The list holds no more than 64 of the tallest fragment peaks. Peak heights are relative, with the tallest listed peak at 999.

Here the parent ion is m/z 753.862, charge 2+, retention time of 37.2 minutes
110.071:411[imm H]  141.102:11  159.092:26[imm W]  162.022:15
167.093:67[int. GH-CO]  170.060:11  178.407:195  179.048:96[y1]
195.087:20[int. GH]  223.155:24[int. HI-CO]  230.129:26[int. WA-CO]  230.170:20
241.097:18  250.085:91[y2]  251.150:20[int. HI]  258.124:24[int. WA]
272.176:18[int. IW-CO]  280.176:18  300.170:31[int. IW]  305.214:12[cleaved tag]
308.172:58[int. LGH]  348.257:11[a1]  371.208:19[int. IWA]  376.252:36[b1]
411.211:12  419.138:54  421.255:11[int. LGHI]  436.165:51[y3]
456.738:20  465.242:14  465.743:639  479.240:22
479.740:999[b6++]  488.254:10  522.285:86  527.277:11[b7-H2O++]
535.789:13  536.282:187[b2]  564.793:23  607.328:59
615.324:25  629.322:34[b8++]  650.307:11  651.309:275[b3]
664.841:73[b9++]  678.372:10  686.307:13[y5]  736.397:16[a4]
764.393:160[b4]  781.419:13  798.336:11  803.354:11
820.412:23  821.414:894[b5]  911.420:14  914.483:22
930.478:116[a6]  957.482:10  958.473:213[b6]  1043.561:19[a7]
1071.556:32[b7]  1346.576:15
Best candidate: [TMTpro]-AC[Carbamidomethyl]DLGHIWAC[Carbamidomethyl] (99%)
Modified residues: a TMTpro tag on the N-terminus, carbamidomethylation on C2 and carbamidomethylation on C10
Formula: C59[13C]7H100N16[15N]2O18S2
Monoisotopic mass: 1505.7080 Da
Bond coverage: 9 of 9
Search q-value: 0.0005
Protein: Cytochrome c oxidase assembly factor 7 (COA7, Q96BR5)
Position in protein: 178-187
Species: Homo sapiens
Neutral mass: 1505.709 Da

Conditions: The sample comes from Homo sapiens. Proteolysis was carried out with trypsin. The instrument was Orbitrap Fusion Lumos, and the fragmentation method was HCD.